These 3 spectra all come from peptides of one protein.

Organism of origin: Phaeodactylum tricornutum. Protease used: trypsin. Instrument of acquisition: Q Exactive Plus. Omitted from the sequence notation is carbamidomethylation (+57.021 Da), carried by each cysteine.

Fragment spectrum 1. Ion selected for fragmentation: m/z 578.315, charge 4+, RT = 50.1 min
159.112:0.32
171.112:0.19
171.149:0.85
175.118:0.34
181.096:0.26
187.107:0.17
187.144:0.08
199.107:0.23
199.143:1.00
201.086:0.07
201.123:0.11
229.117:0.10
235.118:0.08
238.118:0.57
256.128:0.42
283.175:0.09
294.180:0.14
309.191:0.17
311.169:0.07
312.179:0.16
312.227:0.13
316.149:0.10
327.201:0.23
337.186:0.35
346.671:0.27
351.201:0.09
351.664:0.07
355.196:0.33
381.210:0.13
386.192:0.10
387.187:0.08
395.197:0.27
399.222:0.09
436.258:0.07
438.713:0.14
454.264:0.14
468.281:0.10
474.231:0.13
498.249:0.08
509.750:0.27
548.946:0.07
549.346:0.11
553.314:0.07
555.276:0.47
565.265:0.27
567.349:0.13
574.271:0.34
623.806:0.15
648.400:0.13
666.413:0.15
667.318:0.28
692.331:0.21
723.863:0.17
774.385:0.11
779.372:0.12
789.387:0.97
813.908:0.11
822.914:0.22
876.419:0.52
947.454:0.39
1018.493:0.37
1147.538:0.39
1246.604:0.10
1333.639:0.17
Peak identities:
int(SV-CO) 159.112
int(PT-CO) 171.112
a2 171.149
y1 175.118
int(PT-H2O) 181.096
int(SV) 187.107
int(PT) 199.107
b2 199.143
int(EA) 201.086
int(TV) 201.123
int(VE) 229.117
int(PH) 235.118
int(PGT-H2O) 238.118
int(PGT) 256.128
y2 312.179
b3 312.227
int(SVE) 316.149
y5++ 346.671
int(PGTV) 355.196
int(SVEA) 387.187
y6++ 395.197
int(TVPT) 399.222
y7++ 438.713
y8++ 474.231
y9++ 509.750
y15+++ 548.946
y4 555.276
y10-H2O++ 565.265
b6 567.349
y10++ 574.271
y11++ 623.806
b7-H2O 648.400
b7 666.413
y12++ 667.318
y5 692.331
y13++ 723.863
y14++ 774.385
y6 789.387
y15-H2O++ 813.908
y15++ 822.914
y7 876.419
y8 947.454
y9 1018.493
y10 1147.538
y11 1246.604
y12 1333.639
Proposed sequence: VVLPGTVPTLSVEAASPHGWHR (prob. 0.99)

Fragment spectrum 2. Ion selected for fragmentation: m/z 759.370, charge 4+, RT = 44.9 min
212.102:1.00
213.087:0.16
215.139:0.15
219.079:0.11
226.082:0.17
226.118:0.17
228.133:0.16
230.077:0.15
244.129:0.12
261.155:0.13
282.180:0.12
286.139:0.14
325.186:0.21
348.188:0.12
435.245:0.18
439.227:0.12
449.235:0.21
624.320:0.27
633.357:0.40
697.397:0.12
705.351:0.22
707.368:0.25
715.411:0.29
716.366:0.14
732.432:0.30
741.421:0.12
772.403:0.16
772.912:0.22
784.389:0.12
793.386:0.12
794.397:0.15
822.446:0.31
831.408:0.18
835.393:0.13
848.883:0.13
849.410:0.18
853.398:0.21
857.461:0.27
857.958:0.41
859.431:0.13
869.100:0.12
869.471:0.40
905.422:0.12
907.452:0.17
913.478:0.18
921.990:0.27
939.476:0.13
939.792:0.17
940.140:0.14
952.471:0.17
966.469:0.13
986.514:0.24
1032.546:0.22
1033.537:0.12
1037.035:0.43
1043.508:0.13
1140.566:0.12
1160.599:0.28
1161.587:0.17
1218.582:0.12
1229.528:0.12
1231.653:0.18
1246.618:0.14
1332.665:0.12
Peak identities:
b2 219.079
y2-NH3 244.129
y2 261.155
int(PNI) 325.186
y3 348.188
y8++ 435.245
int(PNIN) 439.227
y4 449.235
y6 633.357
y7-NH3 715.411
y7 732.432
y22+++ 793.386
y23+++ 831.408
y24+++ 869.100
y8 869.471
y26+++ 939.476
y9 1032.546
y11 1160.599
y12 1231.653
y23++ 1246.618
y13 1332.665
Proposed sequence: SMPNINVYRPADTNETAGAYHVALTSNK (prob. 0.99)

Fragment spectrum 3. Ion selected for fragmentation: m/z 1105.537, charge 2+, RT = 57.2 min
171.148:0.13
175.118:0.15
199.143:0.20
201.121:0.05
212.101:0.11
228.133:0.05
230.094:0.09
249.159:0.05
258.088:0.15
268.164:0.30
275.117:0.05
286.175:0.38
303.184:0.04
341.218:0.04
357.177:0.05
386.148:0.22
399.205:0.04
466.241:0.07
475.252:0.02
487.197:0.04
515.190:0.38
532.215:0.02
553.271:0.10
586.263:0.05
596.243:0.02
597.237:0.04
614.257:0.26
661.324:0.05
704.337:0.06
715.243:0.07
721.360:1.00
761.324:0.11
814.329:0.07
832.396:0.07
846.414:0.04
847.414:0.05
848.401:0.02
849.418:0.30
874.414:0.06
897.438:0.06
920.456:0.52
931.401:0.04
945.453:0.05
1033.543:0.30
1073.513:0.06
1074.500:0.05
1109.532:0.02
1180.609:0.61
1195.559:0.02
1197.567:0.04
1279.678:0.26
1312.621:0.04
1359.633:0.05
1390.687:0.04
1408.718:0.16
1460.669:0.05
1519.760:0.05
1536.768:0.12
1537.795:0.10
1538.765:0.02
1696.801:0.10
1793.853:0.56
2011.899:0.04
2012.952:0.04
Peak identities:
a2 171.148
y1 175.118
b2 199.143
int(PC-CO) 230.094
int(PC) 258.088
b3-H2O 268.164
b3 286.175
int(QEV) 357.177
int(PCQ) 386.148
b4-H2O 399.205
y3 466.241
int(PCQE) 515.190
y4 553.271
int(PCQEV) 614.257
y6-NH3 704.337
y6 721.360
int(PCQEVF) 761.324
y7-NH3 832.396
y7 849.418
y15++ 897.438
y8 920.456
b8 931.401
y9 1033.543
y10 1180.609
y11 1279.678
y12-H2O 1390.687
y12 1408.718
y13-NH3 1519.760
y13 1536.768
y14 1696.801
y15 1793.853
Proposed sequence: VVSMPCQEVFLAQPASYQR (prob. 0.99)

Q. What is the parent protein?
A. transketolase (PHATRDRAFT_29260, B7G5R3).

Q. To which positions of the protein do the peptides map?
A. SMPNINVYRPADTNETAGAYHVALTSNK (486-513), VVSMPCQEVFLAQPASYQR (579-597), VVLPGTVPTLSVEAASPHGWHR (598-619).

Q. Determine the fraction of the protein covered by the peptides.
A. 69 of the 684 residues, or 10%.